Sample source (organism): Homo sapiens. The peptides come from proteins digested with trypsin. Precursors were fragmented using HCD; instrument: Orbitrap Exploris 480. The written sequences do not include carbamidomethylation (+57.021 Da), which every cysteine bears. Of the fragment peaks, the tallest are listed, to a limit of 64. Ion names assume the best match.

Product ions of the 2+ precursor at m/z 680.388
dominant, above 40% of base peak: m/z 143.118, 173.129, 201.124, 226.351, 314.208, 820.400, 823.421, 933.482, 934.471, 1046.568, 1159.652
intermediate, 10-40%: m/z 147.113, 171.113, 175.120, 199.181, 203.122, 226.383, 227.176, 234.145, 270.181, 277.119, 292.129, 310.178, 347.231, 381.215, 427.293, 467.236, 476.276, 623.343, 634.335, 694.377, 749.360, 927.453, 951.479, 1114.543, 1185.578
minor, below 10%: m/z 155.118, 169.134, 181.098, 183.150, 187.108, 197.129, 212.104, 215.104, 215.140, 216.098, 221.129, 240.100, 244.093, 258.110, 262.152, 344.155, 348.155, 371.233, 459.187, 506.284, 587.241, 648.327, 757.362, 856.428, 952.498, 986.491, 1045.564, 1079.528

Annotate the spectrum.
173.129 -> a2; 175.120 -> y1; 199.181 -> int. LL-CO; 201.124 -> b2; 216.098 -> int. DQ-CO; 227.176 -> int. LL; 244.093 -> int. DQ; 262.152 -> y2; 314.208 -> b3; 427.293 -> b4; 634.335 -> y5; 749.360 -> y6; 820.400 -> y7; 933.482 -> y8; 1046.568 -> y9; 1159.652 -> y10

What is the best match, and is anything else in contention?
TVLLLADQMISR
Certainty: 99%
Likely also present: GIVDQSQQAYQEAFEISK [z=3] - 147.113 -> y1; 171.113 -> b2; 234.145 -> y2; 270.181 -> b3; 347.231 -> y3; 623.343 -> y5; 694.377 -> y6; 823.421 -> y7; 927.453 -> b9; 951.479 -> y8; 1114.543 -> y9; 1185.578 -> y10